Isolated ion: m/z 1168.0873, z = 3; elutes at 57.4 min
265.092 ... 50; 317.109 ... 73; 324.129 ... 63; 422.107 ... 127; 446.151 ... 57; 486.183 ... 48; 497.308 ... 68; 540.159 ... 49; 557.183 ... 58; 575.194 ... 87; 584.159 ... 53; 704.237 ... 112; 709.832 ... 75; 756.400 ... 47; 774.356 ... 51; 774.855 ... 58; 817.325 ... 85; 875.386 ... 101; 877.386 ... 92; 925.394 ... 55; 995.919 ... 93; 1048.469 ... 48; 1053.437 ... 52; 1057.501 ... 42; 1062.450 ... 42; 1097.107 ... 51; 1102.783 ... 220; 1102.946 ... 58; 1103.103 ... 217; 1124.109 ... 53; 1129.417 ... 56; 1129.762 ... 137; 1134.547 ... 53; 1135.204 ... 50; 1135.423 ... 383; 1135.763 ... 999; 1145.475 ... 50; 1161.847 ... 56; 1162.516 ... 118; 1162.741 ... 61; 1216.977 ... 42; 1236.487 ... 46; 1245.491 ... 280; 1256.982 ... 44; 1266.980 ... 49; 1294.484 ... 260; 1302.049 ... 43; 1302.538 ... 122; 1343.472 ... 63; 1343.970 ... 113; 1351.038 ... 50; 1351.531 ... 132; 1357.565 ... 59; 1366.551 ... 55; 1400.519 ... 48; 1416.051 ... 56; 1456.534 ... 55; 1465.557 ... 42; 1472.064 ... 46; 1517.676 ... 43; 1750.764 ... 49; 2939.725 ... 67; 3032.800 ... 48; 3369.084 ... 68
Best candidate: SNDEEEIGS[Phospho]EEDGS[Phospho]DSDEFHEKSEEEIDR
Chance of being right: 85%
PTMs: phosphorylation on S9 and phosphorylation on S14
Monoisotopic mass: 3501.2414 Da
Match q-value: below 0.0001
Observed mass: 3501.240 Da
Order not shown by the fragments: S1-D3, G8-D15, S16-D17, F19-H20, E21-K22, S23-R29
Peaks accounted for: {"parent-H3PO4³⁺ 13C": 1135.763, "parent-H3PO4³⁺": 1135.423, "y22-H3PO4²⁺": 1294.484, "y23-H3PO4²⁺ 13C": 1351.531, "y22²⁺ 13C": 1343.970, "b6": 704.237, "y14²⁺": 875.386, "y17-H3PO4²⁺": 995.919, "y7": 877.386, "b5": 575.194, "b7": 817.325, "y11²⁺": 709.832, "b3": 317.109, "y22²⁺": 1343.472, "y12²⁺ 13C": 774.855, "b5-H2O": 557.183, "b4": 446.151, "y9": 1134.547, "y18-H3PO4²⁺": 1053.437, "y12²⁺": 774.356, "y23-H3PO4²⁺": 1351.038}

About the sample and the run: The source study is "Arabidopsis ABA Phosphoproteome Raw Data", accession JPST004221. Source organism: Arabidopsis thaliana. Sample details: strain: Col-0; genotype: wild type; material: root; treatment: abscisic acid (ABA); dose: 50 µM; time: 0 min; extract: phosphopeptide enrichment (HAMMOC). Digestion was done with trypsin. Precursors were fragmented using HCD; instrument: Q Exactive.